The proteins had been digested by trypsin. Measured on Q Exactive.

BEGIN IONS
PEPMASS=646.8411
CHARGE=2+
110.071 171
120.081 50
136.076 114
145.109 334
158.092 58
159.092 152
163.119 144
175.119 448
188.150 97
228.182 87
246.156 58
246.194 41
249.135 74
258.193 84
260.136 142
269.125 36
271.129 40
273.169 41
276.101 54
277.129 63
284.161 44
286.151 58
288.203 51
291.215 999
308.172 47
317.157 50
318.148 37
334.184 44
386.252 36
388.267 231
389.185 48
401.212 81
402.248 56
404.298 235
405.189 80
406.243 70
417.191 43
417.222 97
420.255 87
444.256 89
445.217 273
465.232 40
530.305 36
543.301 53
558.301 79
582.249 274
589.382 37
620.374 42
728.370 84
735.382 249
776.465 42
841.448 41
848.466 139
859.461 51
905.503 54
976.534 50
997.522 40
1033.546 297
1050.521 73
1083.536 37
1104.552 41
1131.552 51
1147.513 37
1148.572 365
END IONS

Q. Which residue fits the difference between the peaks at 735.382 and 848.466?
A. The spacing of 113.084 matches leucine or isoleucine (L/I), whose residue mass is 113.084.

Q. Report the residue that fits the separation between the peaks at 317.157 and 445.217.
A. Gap of 128.060 observed, consistent with residue mass 128.059 for glutamine (Q).

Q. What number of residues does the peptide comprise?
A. 10 residues long.

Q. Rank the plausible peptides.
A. (itraq4)-N(deam)GQISTLMQR (confident, 99%)

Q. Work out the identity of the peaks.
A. 175.119 -> y1 | 735.382 -> y6 | 848.466 -> y7 | 1033.546 -> y9 | 260.136 -> b1 | 317.157 -> b2 | 445.217 -> b3 | 558.301 -> b4 | 859.461 -> b7 | 158.092 -> y1-NH3 | 286.151 -> y2-NH3 | 417.191 -> y3-NH3 | 728.370 -> b6-H2O | 841.448 -> b7-H2O | 417.222 -> a3 | 530.305 -> a4 | 145.109 -> tag ion

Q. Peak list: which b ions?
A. b1, b2, b3, b4 and b7.

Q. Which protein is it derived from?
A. Dynein regulatory complex subunit 4 (Gas8, Q60779), residues 216 to 225.

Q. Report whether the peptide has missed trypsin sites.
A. Zero missed sites.